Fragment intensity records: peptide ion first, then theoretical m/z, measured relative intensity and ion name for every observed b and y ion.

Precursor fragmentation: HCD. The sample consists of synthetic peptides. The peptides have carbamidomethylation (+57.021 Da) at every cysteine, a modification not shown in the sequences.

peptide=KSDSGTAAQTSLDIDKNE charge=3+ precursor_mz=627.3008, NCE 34
1) 148.060 3698 y1
2) 216.134 207 b2
3) 262.103 2040 y2
4) 324.153 626 b7^2+
5) 331.161 849 b3
6) 359.672 2032 b8^2+
7) 390.198 2766 y3
8) 418.193 431 b4
9) 423.701 820 b9^2+
10) 474.225 1149 b10^2+
11) 475.215 519 b5
12) 505.225 4980 y4
13) 576.262 2817 b6
14) 617.302 315 y11^2+
15) 618.309 3329 y5
16) 647.299 10000 b7
17) 703.344 304 y13^2+
18) 718.337 7461 b8
19) 733.336 5277 y6
20) 846.395 5568 b9
21) 866.921 411 b17^2+
22) 933.452 1669 y8
23) 947.443 773 b10
24) 1034.475 2152 b11
25) 1034.500 2152 y9
26) 1262.586 298 b13

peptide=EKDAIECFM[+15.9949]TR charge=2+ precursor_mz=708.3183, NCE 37
1) 175.119 5845 y1
2) 258.145 4363 b2
3) 276.167 2944 y2
4) 373.172 5615 b3
5) 423.202 1133 y3
6) 444.209 2272 b4
7) 557.293 676 b5
8) 570.270 2135 y4
9) 643.797 734 y10^2+
10) 730.301 5771 y5
11) 859.344 10000 y6
12) 972.428 3545 y7
13) 1043.465 3440 y8
14) 1158.492 4211 y9

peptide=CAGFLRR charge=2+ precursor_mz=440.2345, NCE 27
1) 175.119 10000 y1
2) 232.075 2263 b2
3) 289.096 1504 b3
4) 324.701 233 y5^2+
5) 331.220 262 y2
6) 353.179 257 b6^2+
7) 360.219 456 y6^2+
8) 436.165 271 b4
9) 444.304 365 y3
10) 648.394 1304 y5
11) 705.350 4587 b6

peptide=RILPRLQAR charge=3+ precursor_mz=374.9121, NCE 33
1) 175.119 6621 y1
2) 187.611 74 y3^2+
3) 192.142 54 b3^2+
4) 240.668 73 b4^2+
5) 244.153 564 y4^2+
6) 246.156 3179 y2
7) 270.192 5054 b2
8) 318.719 3818 b5^2+
9) 322.204 211 y5^2+
10) 370.730 4148 y6^2+
11) 374.215 5449 y3
12) 383.277 8564 b3
13) 427.272 6274 y7^2+
14) 439.290 2644 b7^2+
15) 474.809 1460 b8^2+
16) 480.329 708 b4
17) 483.814 10000 y8^2+
18) 487.299 4905 y4
19) 643.400 45 y5
20) 740.453 203 y6
21) 749.514 92 b6
22) 853.537 60 y7
23) 877.573 30 b7

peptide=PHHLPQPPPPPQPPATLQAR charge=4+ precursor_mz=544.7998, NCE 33
1) 175.119 1329 y1
2) 235.119 607 b2
3) 243.135 251 b4^2+
4) 246.156 206 y2
5) 302.164 547 b8^3+
6) 334.515 1394 b9^3+
7) 355.690 1222 b6^2+
8) 372.178 490 b3
9) 374.215 247 y3
10) 378.722 1516 y7^2+
11) 404.217 3174 b7^2+
12) 427.248 10000 y8^2+
13) 452.743 7158 b8^2+
14) 485.262 864 b4
15) 501.269 6543 b9^2+
16) 549.796 2913 b10^2+
17) 582.315 555 b5
18) 588.346 1478 y5
19) 598.322 795 b11^2+
20) 636.857 467 y12^2+
21) 659.383 912 y6
22) 662.352 1060 b12^2+
23) 710.373 1705 b6
24) 710.878 583 b13^2+
25) 756.436 3560 y7
26) 853.489 5156 y8
27) 904.479 1149 b8
28) 1001.532 392 b9
29) 1001.536 392 b19^2+

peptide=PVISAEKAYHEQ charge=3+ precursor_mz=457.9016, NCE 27
1) 147.076 1830 y1
2) 197.128 7168 b2
3) 276.119 692 y2
4) 310.213 1556 b3
5) 324.143 267 y5^2+
6) 363.213 138 b7^2+
7) 388.190 1053 y6^2+
8) 397.245 703 b4
9) 398.732 456 b8^2+
10) 413.178 1431 y3
11) 452.712 349 y7^2+
12) 468.282 818 b5
13) 480.263 124 b9^2+
14) 488.230 997 y8^2+
15) 531.746 4290 y9^2+
16) 548.793 1926 b10^2+
17) 576.241 1233 y4
18) 588.288 10000 y10^2+
19) 597.324 822 b6
20) 613.314 996 b11^2+
21) 637.822 4111 y11^2+
22) 647.278 2291 y5
23) 725.419 136 b7
24) 775.373 800 y6
25) 796.456 60 b8
26) 904.416 328 y7
27) 975.453 431 y8
28) 1062.485 1077 y9
29) 1175.569 40 y10

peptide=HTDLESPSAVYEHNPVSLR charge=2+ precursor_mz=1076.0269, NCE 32
1) 239.114 9219 b2
2) 354.141 3933 b3
3) 467.225 3540 b4
4) 571.356 4373 y5
5) 596.267 4495 b5
6) 683.299 4443 b6
7) 734.881 5708 y13^2+
8) 822.458 4387 y7
9) 899.460 2700 y16^2+
10) 1037.490 3455 b10
11) 1114.564 5605 y9
12) 1468.754 10000 y13
13) 1555.786 9136 y14

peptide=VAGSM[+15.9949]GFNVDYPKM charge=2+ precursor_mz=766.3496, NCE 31
1) 150.058 172 y1
2) 171.113 2844 b2
3) 228.134 1404 b3
4) 278.153 2878 y2
5) 315.166 530 b4
6) 375.206 10000 y3
7) 462.202 320 b5
8) 538.269 3384 y4
9) 609.270 359 y10^2+
10) 652.786 256 y11^2+
11) 653.296 2412 y5
12) 681.297 325 y12^2+
13) 716.815 282 y13^2+
14) 752.365 1229 y6
15) 780.334 667 b8
16) 866.408 2163 y7
17) 994.430 638 b10
18) 1013.476 1182 y8
19) 1070.498 3972 y9
20) 1157.493 227 b11
21) 1217.533 922 y10
22) 1304.565 370 y11
23) 1361.586 1245 y12
24) 1432.624 374 y13